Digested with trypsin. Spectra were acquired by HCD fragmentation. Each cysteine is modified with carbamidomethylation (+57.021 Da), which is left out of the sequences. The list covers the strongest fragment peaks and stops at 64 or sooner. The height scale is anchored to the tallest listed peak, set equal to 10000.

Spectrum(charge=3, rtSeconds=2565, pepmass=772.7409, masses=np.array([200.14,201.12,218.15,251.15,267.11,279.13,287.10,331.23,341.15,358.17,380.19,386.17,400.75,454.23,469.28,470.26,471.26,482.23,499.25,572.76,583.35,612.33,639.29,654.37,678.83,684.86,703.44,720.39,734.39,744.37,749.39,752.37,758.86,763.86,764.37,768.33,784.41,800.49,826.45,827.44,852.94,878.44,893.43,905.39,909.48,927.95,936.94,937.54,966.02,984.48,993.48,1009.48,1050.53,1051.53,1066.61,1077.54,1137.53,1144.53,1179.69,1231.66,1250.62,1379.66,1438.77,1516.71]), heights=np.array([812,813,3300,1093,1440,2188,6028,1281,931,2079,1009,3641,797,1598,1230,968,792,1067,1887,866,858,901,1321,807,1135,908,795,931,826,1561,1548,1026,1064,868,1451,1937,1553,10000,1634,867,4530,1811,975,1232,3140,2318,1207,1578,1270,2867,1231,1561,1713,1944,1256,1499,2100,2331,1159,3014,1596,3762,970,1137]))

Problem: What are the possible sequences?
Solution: DGNVLLHEMQIQ[Deamidated]HPTASLIAK [99%]

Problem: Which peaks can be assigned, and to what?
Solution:
218.15: y(2)
331.23: y(3)
703.44: y(7)
800.49: y(8)
400.75: y(8)++
937.54: y(9)
469.28: y(9)++
1066.61: y(10)
1179.69: y(11)
654.37: y(12)++
1438.77: y(13)
784.41: y(14)++
852.94: y(15)++
909.48: y(16)++
966.02: y(17)++
287.10: b(3)
386.17: b(4)
499.25: b(5)
612.33: b(6)
749.39: b(7)
878.44: b(8)
1009.48: b(9)
1137.53: b(10)
1250.62: b(11)
1379.66: b(12)
1516.71: b(13)
758.86: b(13)++
893.43: b(16)++
936.94: b(17)++
993.48: b(18)++
200.14: y(2)-H2O
201.12: y(2)-NH3
482.23: b(5)-NH3
927.95: b(17)-H2O++
984.48: b(18)-H2O++
358.17: a(4)
471.26: a(5)
251.15: int LH
267.11: int HE
380.19: int LHE
470.26: int PTASL
583.35: int PTASLI

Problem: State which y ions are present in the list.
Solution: y2, y3, y7, y8, y9, y10, y11, y12, y13, y14, y15, y16 and y17.

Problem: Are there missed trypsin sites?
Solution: The peptide contains none.